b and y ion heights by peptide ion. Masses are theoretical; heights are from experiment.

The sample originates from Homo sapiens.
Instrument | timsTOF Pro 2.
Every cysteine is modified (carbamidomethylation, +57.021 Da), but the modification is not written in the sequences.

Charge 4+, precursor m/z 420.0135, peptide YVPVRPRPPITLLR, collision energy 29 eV
peak 483.29 / 263 b8++
peak 502.33 / 934 y4
peak 531.84 / 964 y9++
peak 609.89 / 940 y10++
peak 615.42 / 719 y5
peak 707.95 / 1000 y12++
peak 712.47 / 557 y6
peak 809.52 / 982 y7

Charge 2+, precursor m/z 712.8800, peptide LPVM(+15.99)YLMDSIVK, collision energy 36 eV
peak 561.32 / 897 y5
peak 692.36 / 613 y6
peak 733.40 / 1000 b6
peak 805.45 / 910 y7
peak 968.51 / 645 y8
peak 979.46 / 729 b8
peak 1214.62 / 387 y10

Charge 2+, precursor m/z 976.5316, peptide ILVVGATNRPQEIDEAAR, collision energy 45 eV
peak 227.18 / 1000 b2
peak 446.24 / 510 y4
peak 553.37 / 527 b6
peak 674.35 / 527 y6
peak 1028.50 / 685 y9

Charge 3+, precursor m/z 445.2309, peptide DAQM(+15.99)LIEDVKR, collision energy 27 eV
peak 303.21 / 562 y2
peak 315.13 / 1000 b3
peak 436.76 / 765 y7++
peak 462.17 / 686 b4
peak 510.28 / 621 y8++
peak 517.31 / 765 y4
peak 646.35 / 896 y5
peak 759.44 / 915 y6
peak 872.52 / 784 y7

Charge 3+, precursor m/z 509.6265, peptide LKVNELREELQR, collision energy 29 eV
peak 242.19 / 363 b2
peak 341.25 / 72 b3
peak 416.26 / 251 y3
peak 455.30 / 223 b4
peak 472.27 / 488 y7++
peak 545.30 / 152 y4
peak 584.34 / 194 b5
peak 593.81 / 414 y9++
peak 643.35 / 874 y10++
peak 674.35 / 160 y5
peak 707.39 / 1000 y11++

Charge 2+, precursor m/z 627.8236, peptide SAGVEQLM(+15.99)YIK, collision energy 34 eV
peak 315.17 / 680 b4
peak 423.26 / 207 y3
peak 444.21 / 373 b5
peak 570.30 / 410 y4
peak 683.38 / 1000 y5
peak 811.44 / 263 y6
peak 832.39 / 297 b8
peak 940.48 / 590 y7
peak 995.45 / 413 b9
peak 1039.55 / 373 y8
peak 1096.57 / 597 y9